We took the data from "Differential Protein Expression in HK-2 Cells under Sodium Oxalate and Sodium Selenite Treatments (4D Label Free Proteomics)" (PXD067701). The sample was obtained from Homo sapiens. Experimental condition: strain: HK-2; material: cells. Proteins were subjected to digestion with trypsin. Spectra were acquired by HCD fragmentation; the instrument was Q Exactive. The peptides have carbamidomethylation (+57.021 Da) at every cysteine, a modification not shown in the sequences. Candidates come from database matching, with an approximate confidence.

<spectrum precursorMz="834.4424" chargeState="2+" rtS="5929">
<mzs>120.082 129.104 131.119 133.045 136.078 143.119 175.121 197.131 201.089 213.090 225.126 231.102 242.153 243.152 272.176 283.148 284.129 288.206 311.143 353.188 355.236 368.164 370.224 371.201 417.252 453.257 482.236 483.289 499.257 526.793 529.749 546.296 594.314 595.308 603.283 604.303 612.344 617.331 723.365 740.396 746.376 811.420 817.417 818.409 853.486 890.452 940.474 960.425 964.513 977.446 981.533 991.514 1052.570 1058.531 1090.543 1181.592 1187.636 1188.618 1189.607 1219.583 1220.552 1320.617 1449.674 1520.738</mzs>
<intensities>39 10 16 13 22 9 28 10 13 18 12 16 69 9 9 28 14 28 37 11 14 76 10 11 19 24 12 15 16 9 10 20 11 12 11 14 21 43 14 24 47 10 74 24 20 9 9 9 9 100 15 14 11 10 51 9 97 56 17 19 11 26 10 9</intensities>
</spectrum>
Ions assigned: y8 890.45; y9 991.51; y11 1187.64; y11 2+ 594.31; b2 311.14; b3 368.16; y1-H2O 129.10; b8-H2O 817.42; a2 283.15; F immonium 120.08; Y immonium 136.08
Top candidate: FYGIPVTGVLDEETK
Confidence: 90%
Molecular formula: C77H118N16O25 | Theoretical neutral mass: 1666.8454 Da | Error: +14.9 ppm | Bonds covered: 5 of 14 | Measured neutral mass: 1666.870 Da | Order not shown by the fragments: F1-Y2, P5-V6, G8-K15